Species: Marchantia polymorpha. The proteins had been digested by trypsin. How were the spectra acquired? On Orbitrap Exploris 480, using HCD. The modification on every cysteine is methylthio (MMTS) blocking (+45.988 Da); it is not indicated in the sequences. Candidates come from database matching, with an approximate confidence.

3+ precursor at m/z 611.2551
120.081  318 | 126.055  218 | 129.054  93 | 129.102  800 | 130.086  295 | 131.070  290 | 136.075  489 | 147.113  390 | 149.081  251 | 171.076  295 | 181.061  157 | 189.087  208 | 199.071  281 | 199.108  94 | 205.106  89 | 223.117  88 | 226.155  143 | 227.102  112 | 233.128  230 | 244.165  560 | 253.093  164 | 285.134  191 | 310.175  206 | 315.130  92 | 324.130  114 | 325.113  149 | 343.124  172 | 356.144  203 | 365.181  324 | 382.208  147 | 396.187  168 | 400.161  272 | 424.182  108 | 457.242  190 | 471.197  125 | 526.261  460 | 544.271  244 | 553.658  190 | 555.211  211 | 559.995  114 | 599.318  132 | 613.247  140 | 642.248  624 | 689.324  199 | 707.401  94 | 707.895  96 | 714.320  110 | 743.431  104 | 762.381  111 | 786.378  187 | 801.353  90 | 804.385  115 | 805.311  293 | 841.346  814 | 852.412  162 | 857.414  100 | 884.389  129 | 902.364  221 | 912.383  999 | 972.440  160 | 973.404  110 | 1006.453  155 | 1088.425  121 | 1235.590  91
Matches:
1) ESGSVFHDAPYSGSS(+79.97)PK (favoured)
2) ESGSVFHDAPYSGS(+79.97)SPK (outside chance)
The peaks do not settle the modification site.
Precursor neutral mass: 1830.743 Da
Fragment assignments, assuming the first: 120.081 imm F, 129.102 y1-H2O, 130.086 y1-NH3, 136.075 imm Y, 147.113 y1, 189.087 a2, 199.071 b2-H2O, 226.155 y2-H2O, 244.165 y2, 253.093 int. HD, 285.134 int. FH, 324.130 int. HDA, 343.124 b4-H2O, 400.161 int. FHD, 457.242 y5-H3PO4, 471.197 int. FHDA, 544.271 y6-H3PO4, 555.211 y5, 613.247 y11 2+, 642.248 y6, 804.385 y8-H3PO4, 805.311 y7, 841.346 b8-H2O, 902.364 y8, 912.383 b9-H2O, 973.404 y9, 1088.425 y10